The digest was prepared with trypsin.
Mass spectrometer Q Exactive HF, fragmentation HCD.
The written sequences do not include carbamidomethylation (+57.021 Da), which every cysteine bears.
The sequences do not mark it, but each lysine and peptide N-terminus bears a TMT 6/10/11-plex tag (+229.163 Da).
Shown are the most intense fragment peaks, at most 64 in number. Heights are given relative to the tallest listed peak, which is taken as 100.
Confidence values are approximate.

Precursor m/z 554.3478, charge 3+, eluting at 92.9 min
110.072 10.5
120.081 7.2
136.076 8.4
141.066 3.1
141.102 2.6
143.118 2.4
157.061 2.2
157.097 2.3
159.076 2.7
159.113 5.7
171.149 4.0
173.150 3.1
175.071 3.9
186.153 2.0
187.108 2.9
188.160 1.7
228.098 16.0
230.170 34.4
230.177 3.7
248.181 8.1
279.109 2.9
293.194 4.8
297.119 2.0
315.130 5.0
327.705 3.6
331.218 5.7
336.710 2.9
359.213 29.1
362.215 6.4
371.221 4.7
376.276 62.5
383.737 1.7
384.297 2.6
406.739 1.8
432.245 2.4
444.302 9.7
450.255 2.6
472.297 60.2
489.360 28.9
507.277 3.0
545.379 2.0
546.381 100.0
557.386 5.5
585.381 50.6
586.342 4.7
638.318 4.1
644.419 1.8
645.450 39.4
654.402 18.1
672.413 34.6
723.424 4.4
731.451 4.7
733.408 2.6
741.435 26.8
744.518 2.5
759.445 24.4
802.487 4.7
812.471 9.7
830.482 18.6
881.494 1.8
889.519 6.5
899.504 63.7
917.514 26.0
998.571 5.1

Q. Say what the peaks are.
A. 141.066 internal SA-H2O; 157.061 internal SS-H2O; 157.097 internal VG; 159.076 internal SA; 159.113 internal SV-CO; 175.071 internal SS; 187.108 internal SV; 230.170 tag ion; 331.218 a1; 359.213 b1; 376.276 y1; 444.302 a2; 472.297 b2; 489.360 y2; 546.381 y3; 557.386 a3; 585.381 b3; 644.419 a4; 645.450 y4; 654.402 b4-H2O; 672.413 b4; 731.451 a5; 741.435 b5-H2O; 744.518 y5; 759.445 b5; 802.487 a6; 812.471 b6-H2O; 830.482 b6; 889.519 a7; 899.504 b7-H2O; 917.514 b7; 998.571 b8-H2O

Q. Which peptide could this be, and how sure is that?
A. EIISSASVVGLK, secure, 99%

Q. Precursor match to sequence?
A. The deviation from the calculated m/z of 554.3465 is +2.3 ppm.

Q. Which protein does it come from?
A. Cullin-associated NEDD8-dissociated protein 1 (CAND1, Q86VP6), residues 915 to 926.

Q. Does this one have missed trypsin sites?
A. No site was missed.

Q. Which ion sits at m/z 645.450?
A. m/z 645.450 is labelled y4, which refers to the last 4 residues (VGLK), charge 1+.